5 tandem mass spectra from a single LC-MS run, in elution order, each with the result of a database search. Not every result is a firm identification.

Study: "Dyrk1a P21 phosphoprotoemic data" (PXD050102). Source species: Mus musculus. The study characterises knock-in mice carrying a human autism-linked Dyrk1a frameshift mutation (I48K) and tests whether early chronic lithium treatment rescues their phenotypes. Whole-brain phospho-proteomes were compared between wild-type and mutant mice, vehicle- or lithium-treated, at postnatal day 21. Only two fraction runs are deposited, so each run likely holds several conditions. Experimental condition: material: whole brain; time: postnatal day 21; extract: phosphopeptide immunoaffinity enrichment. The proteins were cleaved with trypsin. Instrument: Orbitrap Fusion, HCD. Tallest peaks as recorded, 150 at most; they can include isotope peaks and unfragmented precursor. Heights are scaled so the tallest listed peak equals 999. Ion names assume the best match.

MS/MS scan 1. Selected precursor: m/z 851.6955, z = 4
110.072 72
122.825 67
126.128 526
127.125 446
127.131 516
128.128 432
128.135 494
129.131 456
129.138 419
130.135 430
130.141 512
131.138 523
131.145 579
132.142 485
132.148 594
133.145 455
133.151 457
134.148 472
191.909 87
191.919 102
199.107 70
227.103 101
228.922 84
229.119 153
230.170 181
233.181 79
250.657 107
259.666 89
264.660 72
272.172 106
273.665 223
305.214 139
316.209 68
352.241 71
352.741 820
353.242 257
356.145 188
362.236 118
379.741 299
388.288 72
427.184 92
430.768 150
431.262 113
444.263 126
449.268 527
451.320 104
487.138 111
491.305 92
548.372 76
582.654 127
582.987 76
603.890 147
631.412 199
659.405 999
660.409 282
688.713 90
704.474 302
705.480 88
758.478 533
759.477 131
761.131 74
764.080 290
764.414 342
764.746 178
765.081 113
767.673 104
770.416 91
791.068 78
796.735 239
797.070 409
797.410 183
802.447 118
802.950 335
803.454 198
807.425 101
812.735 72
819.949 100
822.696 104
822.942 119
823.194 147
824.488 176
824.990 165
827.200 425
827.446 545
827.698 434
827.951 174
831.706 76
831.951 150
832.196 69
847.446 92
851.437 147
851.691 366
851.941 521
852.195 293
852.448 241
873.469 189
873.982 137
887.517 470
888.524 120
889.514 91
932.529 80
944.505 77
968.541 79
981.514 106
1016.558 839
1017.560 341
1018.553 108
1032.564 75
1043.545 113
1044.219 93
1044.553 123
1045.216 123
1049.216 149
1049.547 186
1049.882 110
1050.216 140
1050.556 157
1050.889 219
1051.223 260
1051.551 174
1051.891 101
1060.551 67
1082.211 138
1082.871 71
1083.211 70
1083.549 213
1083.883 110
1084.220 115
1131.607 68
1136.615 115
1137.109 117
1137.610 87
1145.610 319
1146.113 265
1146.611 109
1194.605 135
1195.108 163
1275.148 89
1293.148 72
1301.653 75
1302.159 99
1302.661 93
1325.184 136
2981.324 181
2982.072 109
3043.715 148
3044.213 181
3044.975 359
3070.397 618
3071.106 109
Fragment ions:
b4 659.405
b7 1016.558
y3^2+ 352.741
tag reporter 132.148
tag reporter 131.145
parent-H3PO4^4+ M+1 827.446
b5 758.478
b2 449.268
tag reporter 126.128
tag reporter 131.138
parent^4+ M+1 851.941
tag reporter 127.131
tag reporter 130.141
tag reporter 128.135
tag reporter 132.142
tag reporter 134.148
b6 887.517
tag reporter 133.151
tag reporter 129.131
tag reporter 133.145
tag reporter 127.125
parent-H3PO4^4+ M+2 827.698
tag reporter 128.128
tag reporter 130.135
parent-H3PO4^4+ 827.200
tag reporter 129.138
y15^3+ M+1 797.070
parent^4+ 851.691
b7 M+1 1017.560
y15-H3PO4^2+ 1145.610
y3 704.474
parent^4+ M+2 852.195
b4 M+1 660.409
y15-H3PO4^2+ M+1 1146.113
y3^2+ M+1 353.242
parent^4+ M+3 852.448
y15^3+ 796.735
a4 631.412
y9^2+ 873.469
int Q(+0.98)EP 356.145
y15^3+ M+2 797.410
y9-H3PO4^2+ 824.488
parent-H3PO4^4+ M+3 827.951
y9-H3PO4^2+ M+1 824.990
y15^2+ M+1 1195.108
int VQ(+0.98) 229.119
y5-H3PO4^2+ 430.768
cleaved tag 305.214
y15^2+ 1194.605
b5 M+1 759.477
y9^3+ 582.654
b6 M+1 888.524
b1 362.236
b2-H2O 431.262
y15-H3PO4^2+ M+2 1146.611
y11^2+ 981.514
y1 451.320
int EP 227.103
b19-H3PO4^2+ M+1 1302.159
b19-H3PO4^2+ M+2 1302.661
int PEEA 427.184
y3 M+1 705.480
y11-H3PO4^2+ 932.529
y9^3+ M+1 582.987
b19-H3PO4^2+ 1301.653
y13-H3PO4^2+ 1032.564
int EP-CO 199.107
Putative peptide: (+304.21)-GSPIVQ(+0.98)EPEEASEPK(+304.21)EES(+79.97)SPRK(+304.21) 0.90

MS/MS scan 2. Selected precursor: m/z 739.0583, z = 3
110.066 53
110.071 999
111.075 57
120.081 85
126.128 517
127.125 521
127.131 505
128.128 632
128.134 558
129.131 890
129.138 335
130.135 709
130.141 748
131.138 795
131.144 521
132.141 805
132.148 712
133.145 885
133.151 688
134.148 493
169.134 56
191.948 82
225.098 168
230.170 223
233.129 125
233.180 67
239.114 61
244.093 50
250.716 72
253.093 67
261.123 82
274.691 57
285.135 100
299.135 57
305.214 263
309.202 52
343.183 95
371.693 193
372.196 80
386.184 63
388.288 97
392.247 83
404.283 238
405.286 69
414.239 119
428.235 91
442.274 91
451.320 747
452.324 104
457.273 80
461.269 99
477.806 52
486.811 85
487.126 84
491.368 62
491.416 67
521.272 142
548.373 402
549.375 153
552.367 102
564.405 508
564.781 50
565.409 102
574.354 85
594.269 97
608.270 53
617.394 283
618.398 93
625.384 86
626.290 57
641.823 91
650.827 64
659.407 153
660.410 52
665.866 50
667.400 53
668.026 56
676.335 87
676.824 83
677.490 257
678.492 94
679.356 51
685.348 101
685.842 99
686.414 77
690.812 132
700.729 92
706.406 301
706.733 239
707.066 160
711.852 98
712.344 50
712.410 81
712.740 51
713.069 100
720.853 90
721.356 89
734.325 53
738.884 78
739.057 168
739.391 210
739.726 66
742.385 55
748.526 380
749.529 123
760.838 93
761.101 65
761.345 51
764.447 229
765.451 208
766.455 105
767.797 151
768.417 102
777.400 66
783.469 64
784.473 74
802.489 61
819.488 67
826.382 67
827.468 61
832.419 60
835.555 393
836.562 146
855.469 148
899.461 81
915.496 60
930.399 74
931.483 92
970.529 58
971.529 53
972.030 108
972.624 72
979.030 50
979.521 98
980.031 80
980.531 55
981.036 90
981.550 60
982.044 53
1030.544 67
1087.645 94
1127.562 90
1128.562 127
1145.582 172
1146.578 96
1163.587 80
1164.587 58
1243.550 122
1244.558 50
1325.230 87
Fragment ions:
Imm-H 110.071
tag reporter 129.131
tag reporter 133.145
tag reporter 132.141
tag reporter 131.138
tag reporter 130.141
y1 451.320
tag reporter 132.148
tag reporter 130.135
tag reporter 133.151
tag reporter 128.128
tag reporter 128.134
tag reporter 127.125
tag reporter 131.144
tag reporter 126.128
y2 564.405
tag reporter 127.131
tag reporter 134.148
y5 835.555
y4 748.526
tag reporter 129.138
parent-H3PO4^3+ 706.406
cleaved tag 305.214
y3 677.490
parent^3+ M+1 739.391
b8-H3PO4 1145.582
int HS 225.098
parent^3+ 739.057
y5 M+1 836.562
b9^2+ 690.812
y4 M+1 749.529
b8 1243.550
y1 M+1 452.324
y2 M+1 565.409
b10-H3PO4^2+ 685.348
b2-H3PO4 461.269
b8-H3PO4 M+1 1146.578
y3 M+1 678.492
y7 1087.645
b11-H2O^2+ 760.838
b6-H3PO4 931.483
b9-H3PO4^2+ 641.823
b11-H3PO4^2+ 720.853
b11-H3PO4^2+ M+1 721.356
y6^2+ 486.811
b3-H3PO4 574.354
b1 392.247
y6 972.624
b7-H3PO4 1030.544
b12^2+ 826.382
int DH 253.093
parent^3+ M+2 739.726
b12-H3PO4^2+ 777.400
Imm-H M+1 111.075
b10^2+ 734.325
y6-H2O^2+ 477.806
b11-H2O^2+ M+1 761.345
int NE 244.093
b8 M+1 1244.558
Putative peptide: (+304.21)-SS(+79.97)LNENVDHSALLK(+304.21) 0.95
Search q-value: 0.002

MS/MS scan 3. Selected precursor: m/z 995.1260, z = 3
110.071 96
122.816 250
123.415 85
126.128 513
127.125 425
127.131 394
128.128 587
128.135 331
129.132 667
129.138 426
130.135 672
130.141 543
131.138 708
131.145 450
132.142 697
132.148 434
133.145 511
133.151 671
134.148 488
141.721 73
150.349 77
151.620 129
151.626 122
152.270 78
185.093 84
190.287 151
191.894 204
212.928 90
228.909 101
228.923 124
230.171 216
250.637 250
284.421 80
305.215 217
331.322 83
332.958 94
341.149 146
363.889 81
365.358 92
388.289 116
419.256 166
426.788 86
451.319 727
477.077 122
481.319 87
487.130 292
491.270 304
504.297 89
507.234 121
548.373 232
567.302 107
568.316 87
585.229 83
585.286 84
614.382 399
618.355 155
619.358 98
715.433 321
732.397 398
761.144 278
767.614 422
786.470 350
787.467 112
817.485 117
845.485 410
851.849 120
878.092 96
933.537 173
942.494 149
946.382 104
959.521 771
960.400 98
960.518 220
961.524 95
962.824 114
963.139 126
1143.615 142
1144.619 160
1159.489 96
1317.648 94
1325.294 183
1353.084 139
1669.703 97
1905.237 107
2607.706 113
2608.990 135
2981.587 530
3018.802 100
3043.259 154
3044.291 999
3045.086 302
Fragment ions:
b6 959.521
y1 451.319
tag reporter 131.138
tag reporter 132.142
tag reporter 130.135
tag reporter 133.151
tag reporter 129.132
tag reporter 128.128
tag reporter 130.141
tag reporter 126.128
tag reporter 133.145
tag reporter 134.148
tag reporter 131.145
tag reporter 132.148
tag reporter 129.138
tag reporter 127.125
b5 845.485
y2 614.382
b4 732.397
tag reporter 127.131
y4 786.470
tag reporter 128.135
y3 715.433
b6 M+1 960.518
cleaved tag 305.215
y5 933.537
b1 419.256
b8 M+1 1144.619
b3 618.355
b6-NH3 942.494
b8 1143.615
a5 817.485
y4 M+1 787.467
b3 M+1 619.358
b6 M+2 961.524
Putative peptide: (+304.21)-NAQNINPSSS(+79.97)QNS(+79.97)QNFATYK(+304.21) isolated at M+2 0.25; else (+304.21)-NAQNINPSS(+79.97)SQNS(+79.97)QNFATYK(+304.21) isolated at M+2 0.20; else (+304.21)-NAQNINPSS(+79.97)S(+79.97)QNSQNFATYK(+304.21) isolated at M+2 0.20; else (+304.21)-NAQNINPSS(+79.97)S(+79.97)QN(+0.98)SQNFATYK(+304.21) isolated at M+1 0.10

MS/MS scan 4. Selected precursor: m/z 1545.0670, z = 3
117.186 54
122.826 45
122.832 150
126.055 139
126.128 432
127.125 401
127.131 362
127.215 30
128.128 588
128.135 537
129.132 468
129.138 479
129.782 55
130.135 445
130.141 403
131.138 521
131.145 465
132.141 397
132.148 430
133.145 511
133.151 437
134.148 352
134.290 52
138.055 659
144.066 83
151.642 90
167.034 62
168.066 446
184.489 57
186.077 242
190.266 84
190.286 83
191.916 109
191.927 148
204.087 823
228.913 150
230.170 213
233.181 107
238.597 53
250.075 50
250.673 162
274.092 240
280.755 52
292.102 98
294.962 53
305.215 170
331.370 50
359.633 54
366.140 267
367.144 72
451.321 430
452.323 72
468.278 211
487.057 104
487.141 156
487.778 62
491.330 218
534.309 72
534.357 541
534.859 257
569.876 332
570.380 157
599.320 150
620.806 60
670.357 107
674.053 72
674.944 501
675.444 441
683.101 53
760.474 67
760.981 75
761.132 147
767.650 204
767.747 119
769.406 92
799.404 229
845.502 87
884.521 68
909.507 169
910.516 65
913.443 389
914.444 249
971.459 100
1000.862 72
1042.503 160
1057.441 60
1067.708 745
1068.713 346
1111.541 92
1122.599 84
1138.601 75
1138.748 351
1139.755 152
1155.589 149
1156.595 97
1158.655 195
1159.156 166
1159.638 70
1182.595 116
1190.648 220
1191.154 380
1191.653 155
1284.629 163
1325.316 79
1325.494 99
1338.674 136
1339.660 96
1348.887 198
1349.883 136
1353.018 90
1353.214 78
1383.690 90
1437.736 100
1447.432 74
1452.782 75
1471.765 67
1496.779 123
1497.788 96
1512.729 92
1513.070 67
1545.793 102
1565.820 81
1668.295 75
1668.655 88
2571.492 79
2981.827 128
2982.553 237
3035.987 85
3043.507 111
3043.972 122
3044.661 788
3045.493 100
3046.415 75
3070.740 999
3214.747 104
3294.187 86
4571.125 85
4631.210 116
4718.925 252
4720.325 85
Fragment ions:
y4 1067.708
tag reporter 128.128
y4^2+ 534.357
tag reporter 128.135
tag reporter 131.138
tag reporter 133.145
y7^2+ 674.944
tag reporter 129.138
tag reporter 129.132
tag reporter 131.145
tag reporter 130.135
y7^2+ M+1 675.444
tag reporter 133.151
tag reporter 126.128
tag reporter 132.148
y1 451.321
tag reporter 130.141
tag reporter 127.125
tag reporter 132.141
b5 913.443
tag reporter 127.131
tag reporter 134.148
y5 1138.748
y4 M+1 1068.713
y5^2+ 569.876
y4^2+ M+1 534.859
b5 M+1 914.444
b4 799.404
b1 468.278
y7 1348.887
cleaved tag 305.215
y5^2+ M+1 570.380
y5 M+1 1139.755
b2 599.320
y7 M+1 1349.883
b10 1338.674
b8 1182.595
b3 670.357
b11 1437.736
b7 1111.541
y9^2+ M+1 760.981
y1 M+1 452.323
y9^2+ 760.474
Putative peptide: (+304.21)-YMAENPTAGVVQEEEEDNLEYDS(+79.97)DGNPIAPSK(+304.21)K(+304.21) isolated at M+1 0.50; else (+304.21)-YMAENPTAGVVQEEEEDNLEY(+79.97)DSDGN(+0.98)PIAPSK(+304.21)K(+304.21) 0.15; else (+304.21)-YMAENPTAGVVQEEEEDNLEY(+79.97)DSDGNPIAPSK(+304.21)K(+304.21) isolated at M+1 0.10; else (+304.21)-YMAENPTAGVVQEEEEDN(+0.98)LEY(+79.97)DSDGNPIAPSK(+304.21)K(+304.21) 0.10

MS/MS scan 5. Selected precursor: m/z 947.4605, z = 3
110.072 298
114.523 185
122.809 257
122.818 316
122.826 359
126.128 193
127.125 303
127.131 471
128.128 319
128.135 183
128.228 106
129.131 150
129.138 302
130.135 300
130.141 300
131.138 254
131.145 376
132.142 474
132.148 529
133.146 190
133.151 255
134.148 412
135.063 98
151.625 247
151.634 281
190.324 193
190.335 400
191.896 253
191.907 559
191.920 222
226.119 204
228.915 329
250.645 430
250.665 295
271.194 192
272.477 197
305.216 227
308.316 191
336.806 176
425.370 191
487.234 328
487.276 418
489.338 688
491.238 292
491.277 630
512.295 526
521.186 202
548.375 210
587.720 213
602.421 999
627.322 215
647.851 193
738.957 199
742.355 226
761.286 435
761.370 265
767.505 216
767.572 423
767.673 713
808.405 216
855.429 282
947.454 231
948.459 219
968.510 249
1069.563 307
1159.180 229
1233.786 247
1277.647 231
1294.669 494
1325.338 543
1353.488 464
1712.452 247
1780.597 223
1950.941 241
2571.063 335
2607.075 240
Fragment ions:
b3 602.421
b2 489.338
tag reporter 132.148
y4 512.295
y11 1294.669
tag reporter 132.142
tag reporter 127.131
tag reporter 134.148
tag reporter 131.145
tag reporter 128.128
y9 1069.563
tag reporter 127.125
tag reporter 129.138
tag reporter 130.135
tag reporter 130.141
Imm-H 110.072
y7 855.429
y13-NH3^2+ 761.370
tag reporter 133.151
tag reporter 131.138
y8 968.510
y11-NH3 1277.647
cleaved tag 305.216
y6 742.355
y5 627.322
tag reporter 126.128
y11^2+ 647.851
tag reporter 133.146
tag reporter 128.135
tag reporter 129.131
Putative peptide: (+304.21)-ALLPS(+79.97)GSYEEDPQTILDDHLSR 0.55; else (+304.21)-ALLPSGSY(+79.97)EEDPQTILDDHLSR 0.20; else (+304.21)-ALLPSGS(+79.97)YEEDPQTILDDHLSR 0.15